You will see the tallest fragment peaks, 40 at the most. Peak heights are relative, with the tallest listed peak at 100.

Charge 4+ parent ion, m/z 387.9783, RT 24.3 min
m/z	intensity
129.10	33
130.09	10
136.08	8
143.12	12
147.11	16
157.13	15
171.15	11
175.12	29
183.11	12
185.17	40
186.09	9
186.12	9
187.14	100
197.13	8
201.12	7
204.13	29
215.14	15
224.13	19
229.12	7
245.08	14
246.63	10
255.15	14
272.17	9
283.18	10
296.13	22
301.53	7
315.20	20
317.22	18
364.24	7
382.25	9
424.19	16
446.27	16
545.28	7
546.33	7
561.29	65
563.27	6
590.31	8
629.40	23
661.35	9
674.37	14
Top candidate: (cam)-THQIGQVVPGKVTK
ID confidence: less likely
Runners-up: TH(cam)QIGQVVPGKVTK - less likely
Same sequence; the site is what is uncertain.
Precursor neutral mass: 1547.884 Da
Peaks accounted for for the first candidate:
129.10	33	y1-H2O
130.09	10	y1-NH3
136.08	8	none
143.12	12	none
147.11	16	y1
157.13	15	none
171.15	11	none
175.12	29	none
183.11	12	none
185.17	40	none
186.09	9	none
186.12	9	none
187.14	100	none
197.13	8	none
201.12	7	none
204.13	29	none
215.14	15	none
224.13	19	none
229.12	7	none
245.08	14	none
246.63	10	none
255.15	14	none
272.17	9	none
283.18	10	none
296.13	22	b2
301.53	7	none
315.20	20	y6++
317.22	18	none
364.24	7	none
382.25	9	none
424.19	16	b3
446.27	16	none
545.28	7	none
546.33	7	none
561.29	65	none
563.27	6	none
590.31	8	none
629.40	23	y6
661.35	9	none
674.37	14	none

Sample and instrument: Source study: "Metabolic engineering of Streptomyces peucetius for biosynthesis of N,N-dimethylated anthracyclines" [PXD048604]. The sample was obtained from Streptomyces peucetius subsp. caesius. Proteins were proteolysed with trypsin. Fragmentation: HCD; instrument: Q Exactive HF.